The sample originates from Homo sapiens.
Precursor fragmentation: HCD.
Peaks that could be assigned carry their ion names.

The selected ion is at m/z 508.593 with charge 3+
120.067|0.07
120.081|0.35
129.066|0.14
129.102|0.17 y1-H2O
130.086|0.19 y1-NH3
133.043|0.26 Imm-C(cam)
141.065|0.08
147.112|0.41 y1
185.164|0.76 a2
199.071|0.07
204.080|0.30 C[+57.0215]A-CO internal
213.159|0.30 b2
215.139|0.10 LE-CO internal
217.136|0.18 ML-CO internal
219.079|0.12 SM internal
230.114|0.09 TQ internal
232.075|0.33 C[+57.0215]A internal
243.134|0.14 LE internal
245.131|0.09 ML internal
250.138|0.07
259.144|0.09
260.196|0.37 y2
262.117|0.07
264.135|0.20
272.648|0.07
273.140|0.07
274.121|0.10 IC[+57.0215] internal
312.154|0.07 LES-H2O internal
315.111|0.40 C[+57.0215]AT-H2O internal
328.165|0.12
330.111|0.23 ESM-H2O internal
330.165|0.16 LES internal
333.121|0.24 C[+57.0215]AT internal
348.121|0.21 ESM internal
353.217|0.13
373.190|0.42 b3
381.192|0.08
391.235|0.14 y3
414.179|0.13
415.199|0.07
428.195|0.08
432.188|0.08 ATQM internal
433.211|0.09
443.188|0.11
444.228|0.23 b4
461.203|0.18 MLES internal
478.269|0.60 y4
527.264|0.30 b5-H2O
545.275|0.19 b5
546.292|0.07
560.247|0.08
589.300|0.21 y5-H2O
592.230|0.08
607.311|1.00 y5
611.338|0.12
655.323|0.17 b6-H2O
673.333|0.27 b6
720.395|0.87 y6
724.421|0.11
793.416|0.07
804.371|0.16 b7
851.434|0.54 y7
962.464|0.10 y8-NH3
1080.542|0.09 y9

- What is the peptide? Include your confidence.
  {"VIC[+57.0215]ATQMLESMIK": 0.99}

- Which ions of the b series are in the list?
  b2, b3, b4, b5, b6 and b7.

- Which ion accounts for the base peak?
  m/z 607.311 is labelled y5, which refers to the last 5 residues (ESMIK), charge 1+.

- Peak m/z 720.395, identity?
  m/z 720.395: y6, the last 6 residues (LESMIK), charge 1+.

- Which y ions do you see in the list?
  y1, y2, y3, y4, y5, y6, y7 and y9.